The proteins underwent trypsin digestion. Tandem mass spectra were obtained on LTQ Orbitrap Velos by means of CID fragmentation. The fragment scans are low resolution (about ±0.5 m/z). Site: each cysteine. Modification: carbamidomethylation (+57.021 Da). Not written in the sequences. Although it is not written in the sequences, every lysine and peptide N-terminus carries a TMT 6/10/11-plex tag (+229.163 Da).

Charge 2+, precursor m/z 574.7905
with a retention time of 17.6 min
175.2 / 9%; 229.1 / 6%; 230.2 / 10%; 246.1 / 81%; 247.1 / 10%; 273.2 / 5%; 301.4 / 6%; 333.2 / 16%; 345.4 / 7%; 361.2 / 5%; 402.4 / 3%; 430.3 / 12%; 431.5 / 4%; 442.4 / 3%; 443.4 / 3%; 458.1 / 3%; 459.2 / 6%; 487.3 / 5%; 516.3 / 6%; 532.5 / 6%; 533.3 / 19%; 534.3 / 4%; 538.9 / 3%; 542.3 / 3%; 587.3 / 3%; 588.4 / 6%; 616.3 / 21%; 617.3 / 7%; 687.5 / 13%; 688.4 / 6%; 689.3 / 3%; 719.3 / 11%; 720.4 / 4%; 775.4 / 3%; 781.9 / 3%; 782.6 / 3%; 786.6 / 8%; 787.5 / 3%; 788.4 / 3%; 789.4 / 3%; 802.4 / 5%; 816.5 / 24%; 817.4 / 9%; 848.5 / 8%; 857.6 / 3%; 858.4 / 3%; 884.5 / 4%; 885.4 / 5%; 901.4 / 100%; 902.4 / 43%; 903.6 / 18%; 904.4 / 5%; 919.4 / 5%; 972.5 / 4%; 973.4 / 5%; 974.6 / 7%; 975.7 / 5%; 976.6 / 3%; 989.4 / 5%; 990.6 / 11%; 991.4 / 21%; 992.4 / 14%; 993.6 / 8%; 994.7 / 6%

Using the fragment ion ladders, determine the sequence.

A neutral mass of 1147.566 Da follows from the precursor at m/z 574.7905 with charge 2+.

y series from the C-terminal end, starting value H2O + H+ (19.018):
y1 175.2: +156.2 = R
y2 246.1: +70.9 = A
y3 333.2: +87.1 = S
y5 533.3: +200.1 = a gap, perhaps A + E, or L/I + S, or T + V
y 719.3: +186.0 = a gap, perhaps W, or A + D, or E + G, or S + V
y 848.5: +129.2 = E
From the final y ion to the whole peptide (MH+): 300.1 = A with the terminal +229.16

b series (read from the N-terminus; start 1.007, a proton):
b1 301.4: +300.4 = A with the terminal +229.16
b2 430.3: +128.9 = E
b3 487.3: +57.0 = G
b4 616.3: +129.0 = E
b5 687.5: +71.2 = A
b6 816.5: +129.0 = E
b8 974.6: +158.1 = a gap, perhaps A + S, or G + T
From the final b ion to the full peptide (MH+, water subtracted): 156.0 = R

The matched peptide is AEGEAESAR, calculated mass 1147.567 Da.

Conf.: very strong
Identified fragments: {"175.2": "y1", "229.1": "y2-NH3", "246.1": "y2", "273.2": "a1", "301.4": "b1", "333.2": "y3", "402.4": "a2", "430.3": "b2", "431.5": "b2 isotope", "459.2": "a3", "487.3": "b3", "516.3": "y5-NH3", "533.3": "y5", "534.3": "y5 isotope", "616.3": "b4", "617.3": "b4 isotope", "687.5": "b5", "688.4": "b5 isotope", "719.3": "y7", "720.4": "y7 isotope", "816.5": "b6", "817.4": "b6 isotope", "848.5": "y8", "885.4": "b7-H2O", "974.6": "b8", "975.7": "b8 isotope"}